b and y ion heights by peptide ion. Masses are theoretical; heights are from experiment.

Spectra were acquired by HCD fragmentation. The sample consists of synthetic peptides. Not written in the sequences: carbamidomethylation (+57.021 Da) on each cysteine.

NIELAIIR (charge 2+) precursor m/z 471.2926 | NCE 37
175.1190 = 0.330 = y1
228.1343 = 0.200 = b2
288.2030 = 0.120 = y2
357.1768 = 0.090 = b3
401.2871 = 0.130 = y3
472.3242 = 0.330 = y4
585.4083 = 0.540 = y5
714.4509 = 1.000 = y6
827.5349 = 0.020 = y7

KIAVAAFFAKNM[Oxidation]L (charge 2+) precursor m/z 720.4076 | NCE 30
132.1019 = 0.300 = y1
242.1863 = 0.467 = b2
279.1373 = 0.267 = y2
313.2234 = 0.333 = b3
393.1802 = 0.433 = y3
412.2918 = 0.666 = b4
483.3289 = 0.600 = b5
521.2752 = 0.733 = y4
554.3661 = 0.467 = b6
581.3426 = 0.167 = b11 2+
592.3123 = 0.700 = y5
654.8603 = 0.200 = b12 2+
701.4344 = 0.400 = b7
739.3807 = 0.666 = y6
848.5029 = 0.367 = b8
886.4492 = 0.700 = y7
919.5400 = 0.433 = b9
957.4863 = 0.666 = y8
1028.5233 = 1.000 = y9
1047.6350 = 0.200 = b10
1127.5918 = 0.433 = y10
1198.6289 = 0.833 = y11
1311.7130 = 0.200 = y12

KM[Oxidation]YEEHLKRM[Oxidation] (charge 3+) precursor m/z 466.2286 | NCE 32
166.0532 = 0.082 = y1
276.1376 = 0.102 = b2
282.1703 = 0.122 = y4 2+
322.1544 = 0.245 = y2
350.6998 = 0.469 = y5 2+
415.2211 = 0.224 = y6 2+
417.6762 = 0.224 = b6 2+
450.2493 = 0.674 = y3
479.7424 = 0.122 = y7 2+
538.2657 = 0.204 = b8 2+
561.2740 = 1.000 = y8 2+
563.3334 = 0.653 = y4
634.7917 = 0.449 = y9 2+
697.2861 = 0.245 = b5
700.3923 = 0.286 = y5
829.4349 = 0.163 = y6
958.4775 = 0.102 = y7

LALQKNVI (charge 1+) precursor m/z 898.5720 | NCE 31
185.1284 = 0.500 = b2
298.2125 = 0.410 = b3
426.2711 = 0.500 = b4
473.3082 = 0.640 = y4
554.3661 = 0.270 = b5
601.3668 = 0.170 = y5
668.4090 = 0.930 = b6
714.4509 = 0.130 = y6
767.4774 = 1.000 = b7
785.4880 = 0.090 = y7

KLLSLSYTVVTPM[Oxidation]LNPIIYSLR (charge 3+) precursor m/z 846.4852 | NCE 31
175.1190 = 0.087 = y1
355.2704 = 0.043 = b3
375.2350 = 0.065 = y3
431.2633 = 0.098 = y7 2+
442.3024 = 0.022 = b4
453.7684 = 0.065 = b8 2+
538.2984 = 0.207 = y4
555.3865 = 0.065 = b5
603.3607 = 0.087 = b11 2+
642.4185 = 0.043 = b6
651.3824 = 0.207 = y5
666.8708 = 0.641 = y11 2+
717.3947 = 0.076 = y12 2+
764.4665 = 0.076 = y6
805.4818 = 0.098 = b7
861.5193 = 1.000 = y7
906.5295 = 0.174 = b8
975.5622 = 0.391 = y8
1005.5979 = 0.337 = b9
1088.6462 = 0.283 = y9
1104.6664 = 0.239 = b10
1205.7140 = 0.304 = b11
1235.6816 = 0.054 = y10
1332.7344 = 0.359 = y11
1433.7821 = 0.076 = y12

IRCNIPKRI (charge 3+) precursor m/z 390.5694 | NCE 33
132.1019 = 0.030 = y1
215.6152 = 0.020 = b3 2+
257.1790 = 0.110 = y4 2+
270.1924 = 0.050 = b2
272.6367 = 0.030 = b4 2+
288.2030 = 0.050 = y2
416.2980 = 0.150 = y3
430.2231 = 0.090 = b3
513.3508 = 1.000 = y4
528.8084 = 0.060 = y8 2+
544.2661 = 0.950 = b4
626.4348 = 0.020 = y5
657.3501 = 0.030 = b5